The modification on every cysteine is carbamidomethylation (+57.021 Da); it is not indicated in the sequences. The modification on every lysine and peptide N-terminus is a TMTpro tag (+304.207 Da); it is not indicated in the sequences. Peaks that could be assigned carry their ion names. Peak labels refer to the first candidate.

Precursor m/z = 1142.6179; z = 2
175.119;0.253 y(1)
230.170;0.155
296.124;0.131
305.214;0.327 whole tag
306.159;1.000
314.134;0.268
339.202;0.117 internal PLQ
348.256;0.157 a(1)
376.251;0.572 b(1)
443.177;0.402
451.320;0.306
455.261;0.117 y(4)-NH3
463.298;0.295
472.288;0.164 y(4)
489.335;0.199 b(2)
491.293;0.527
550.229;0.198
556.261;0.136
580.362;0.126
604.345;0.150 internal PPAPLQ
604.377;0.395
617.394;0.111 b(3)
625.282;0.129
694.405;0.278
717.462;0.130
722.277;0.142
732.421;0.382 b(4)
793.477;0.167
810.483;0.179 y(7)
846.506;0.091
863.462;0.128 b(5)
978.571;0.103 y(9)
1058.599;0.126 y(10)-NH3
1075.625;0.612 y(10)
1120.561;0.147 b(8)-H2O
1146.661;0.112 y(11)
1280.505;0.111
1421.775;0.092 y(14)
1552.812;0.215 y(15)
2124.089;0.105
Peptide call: ALQDMSSTAPPAPLQPSIR (99%)
Modified residues: only the fixed ones; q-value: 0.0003; Organism: Rattus norvegicus; Precursor neutral mass: 2283.221 Da
Looks chimeric with: WLLEGTPSSASEGDEDMR/2 at m/z 1142.55, with y(2) 306.16, y(4) 550.23, b(2) 604.38, b(3) 717.46, y(6) 722.28, b(4) 846.51, y(12) 1280.51

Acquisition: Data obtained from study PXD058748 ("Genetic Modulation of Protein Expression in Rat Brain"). Sample source (organism): Rattus norvegicus. Experimental condition: material: whole brain. Proteins were proteolysed with trypsin. The fragmentation method was HCD, and the measurements were made on Orbitrap Fusion.